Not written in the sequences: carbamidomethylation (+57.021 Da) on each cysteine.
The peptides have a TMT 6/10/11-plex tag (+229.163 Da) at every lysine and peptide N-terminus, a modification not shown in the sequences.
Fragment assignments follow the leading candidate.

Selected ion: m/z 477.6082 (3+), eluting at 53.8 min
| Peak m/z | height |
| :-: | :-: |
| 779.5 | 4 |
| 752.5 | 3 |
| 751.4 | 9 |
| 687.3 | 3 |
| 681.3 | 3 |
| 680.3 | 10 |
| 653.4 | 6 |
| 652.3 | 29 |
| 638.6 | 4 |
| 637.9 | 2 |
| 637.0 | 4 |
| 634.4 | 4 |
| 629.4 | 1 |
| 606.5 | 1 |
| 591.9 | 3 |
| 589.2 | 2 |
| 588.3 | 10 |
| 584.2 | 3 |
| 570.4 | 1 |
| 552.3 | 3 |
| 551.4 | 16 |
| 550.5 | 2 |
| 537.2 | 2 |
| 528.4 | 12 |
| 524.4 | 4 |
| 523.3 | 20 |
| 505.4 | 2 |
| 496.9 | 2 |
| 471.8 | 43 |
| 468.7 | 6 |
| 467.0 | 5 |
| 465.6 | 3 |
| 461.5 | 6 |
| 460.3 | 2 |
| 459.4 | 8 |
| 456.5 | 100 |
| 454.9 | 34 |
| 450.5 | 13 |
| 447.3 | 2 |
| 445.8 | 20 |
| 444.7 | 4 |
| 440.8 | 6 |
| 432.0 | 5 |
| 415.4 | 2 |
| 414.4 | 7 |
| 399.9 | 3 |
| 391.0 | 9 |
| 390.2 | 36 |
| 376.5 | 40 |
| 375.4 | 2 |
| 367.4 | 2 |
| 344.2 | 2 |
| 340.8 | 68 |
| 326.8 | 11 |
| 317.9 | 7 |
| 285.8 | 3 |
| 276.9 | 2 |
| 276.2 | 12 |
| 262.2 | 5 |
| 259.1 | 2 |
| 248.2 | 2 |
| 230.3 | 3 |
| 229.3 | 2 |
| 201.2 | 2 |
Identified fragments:
523.3,y2
652.3,y3
326.8,y3++
751.4,y4
440.8,y5++
414.4,b2
551.4,b3
276.2,b3++
680.3,b4
340.8,b4++
779.5,b5
390.2,b5++
454.9,b6++
528.4,b7++
634.4,y3-H2O
445.8,b6-H2O++
376.5,y4++ or y1
471.8,p-H2O+++
415.4,b2 M+1
524.4,y2 M+1
552.3,b3 M+1
653.4,y3 M+1
681.3,b4 M+1
752.5,y4 M+1
Possible sequences:
- LAHEVEM[+15.9949]K: 99%
PTMs: oxidation on M7 | Calculated monoisotopic mass: 1429.8005 Da | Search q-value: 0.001 | Taxon: Paratrimastix pyriformis | Order taken from the database: L1-A2

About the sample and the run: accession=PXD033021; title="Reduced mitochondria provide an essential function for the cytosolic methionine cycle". Taxonomy: Paratrimastix pyriformis. The sample: material: cells; tmt channels: differential centrifugation subcellular fractions (LOPIT). The protein sample was treated with trypsin for digestion. Fragment spectra were generated by CID and measured on Orbitrap Fusion. Expect fragment mass errors of up to 0.5 m/z.